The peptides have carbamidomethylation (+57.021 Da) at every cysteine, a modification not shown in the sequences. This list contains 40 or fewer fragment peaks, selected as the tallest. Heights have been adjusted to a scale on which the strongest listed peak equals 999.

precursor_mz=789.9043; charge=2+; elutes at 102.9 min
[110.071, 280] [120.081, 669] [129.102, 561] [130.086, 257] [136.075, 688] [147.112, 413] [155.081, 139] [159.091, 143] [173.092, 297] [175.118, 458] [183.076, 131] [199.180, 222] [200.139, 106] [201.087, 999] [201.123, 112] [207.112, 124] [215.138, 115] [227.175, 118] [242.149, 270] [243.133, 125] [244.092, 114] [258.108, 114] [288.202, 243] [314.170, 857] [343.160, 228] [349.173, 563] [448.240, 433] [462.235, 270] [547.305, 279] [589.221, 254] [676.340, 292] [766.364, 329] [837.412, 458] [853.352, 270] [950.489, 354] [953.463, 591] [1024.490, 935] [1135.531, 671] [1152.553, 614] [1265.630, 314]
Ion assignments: 147.11: y1+ | 349.17: y3+ | 448.24: y4+ | 547.31: y5+ | 676.34: y6+ | 953.46: y8+ | 1024.49: y9+ | 1152.55: y10+ | 1265.63: y11+ | 201.09: b2+ | 314.17: b3+ | 129.10: y1-H2O+ | 130.09: y1-NH3+ | 1135.53: y10-NH3+ | 183.08: b2-H2O+ | 173.09: a2+ | 199.18: int. LL-CO | 227.18: int. LL | 242.15: int. LQ | 244.09: int. NE | 343.16: int. NEV | 136.08: imm. Y
Leading candidate: EALLQAYNEVVSDK [0.99]
Modifications: none; Theoretical neutral mass: 1577.7937 Da; Share of listed intensity explained: 68%; Bond coverage: 10 of 13; Protein's organism: Mytilus edulis; Neutral mass: 1577.794 Da

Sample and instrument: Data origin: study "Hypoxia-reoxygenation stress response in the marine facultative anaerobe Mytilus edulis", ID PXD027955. Taxonomy: Mytilus edulis. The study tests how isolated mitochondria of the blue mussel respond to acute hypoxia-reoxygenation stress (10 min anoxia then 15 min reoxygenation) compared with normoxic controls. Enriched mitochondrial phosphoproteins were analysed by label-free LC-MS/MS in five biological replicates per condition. Sample conditions: material: digestive gland mitochondria; extract: phosphoprotein enrichment; treatment: hypoxia-reoxygenation (10 min anoxia, 15 min reoxygenation). Proteolytic enzyme: trypsin. The instrument used was Q Exactive.